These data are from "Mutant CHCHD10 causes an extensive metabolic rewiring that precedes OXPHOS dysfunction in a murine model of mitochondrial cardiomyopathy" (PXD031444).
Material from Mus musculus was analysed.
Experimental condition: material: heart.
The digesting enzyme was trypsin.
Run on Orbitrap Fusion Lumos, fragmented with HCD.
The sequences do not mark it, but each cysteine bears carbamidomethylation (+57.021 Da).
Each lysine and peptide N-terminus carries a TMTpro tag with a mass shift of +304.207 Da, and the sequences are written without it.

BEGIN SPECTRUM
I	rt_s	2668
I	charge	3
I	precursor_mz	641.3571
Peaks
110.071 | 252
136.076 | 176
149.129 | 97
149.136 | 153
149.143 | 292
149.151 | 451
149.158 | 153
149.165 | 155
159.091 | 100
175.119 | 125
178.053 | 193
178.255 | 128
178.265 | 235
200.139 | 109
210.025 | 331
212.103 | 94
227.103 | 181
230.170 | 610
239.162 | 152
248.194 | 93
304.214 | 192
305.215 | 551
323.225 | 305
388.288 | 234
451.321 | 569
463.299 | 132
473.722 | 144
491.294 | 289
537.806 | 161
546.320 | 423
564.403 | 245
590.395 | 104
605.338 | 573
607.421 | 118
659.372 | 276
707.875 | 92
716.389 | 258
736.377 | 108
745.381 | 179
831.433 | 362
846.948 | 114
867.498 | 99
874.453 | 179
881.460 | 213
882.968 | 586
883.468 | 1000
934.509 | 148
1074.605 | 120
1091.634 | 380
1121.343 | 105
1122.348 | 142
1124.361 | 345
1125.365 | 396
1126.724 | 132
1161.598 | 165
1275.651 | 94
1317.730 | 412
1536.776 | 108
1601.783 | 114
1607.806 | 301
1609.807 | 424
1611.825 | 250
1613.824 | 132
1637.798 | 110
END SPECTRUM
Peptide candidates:
  WNPEPNCIRK [very strong]
Mods: only the fixed ones | Elemental formula: C73[13C]14H138N20[15N]4O22S | Theoretical neutral mass: 1921.0489 Da | Mass error: +0.3 ppm | Share of listed intensity explained: 34% | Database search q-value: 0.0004 | Protein match: Complement factor H-related protein C (Cfhr4, Q0KHD3) | Species: Mus musculus | Stretches of unproven order: P3-E4, P5-I8
Ion assignments: 159.09: imm(W), 304.21: y2(2+), 305.22: tag ion, 451.32: y1, 463.30: a1, 491.29: b1, 537.81: y6-17(2+), 546.32: y6(2+), 590.40: y2-17, 605.34: b2, 607.42: y2, 659.37: y8(2+), 707.88: y9-17(2+), 716.39: y9(2+), 736.38: b9(2+), 831.43: b4, 1074.61: y6-17, 1091.63: y6, 1317.73: y8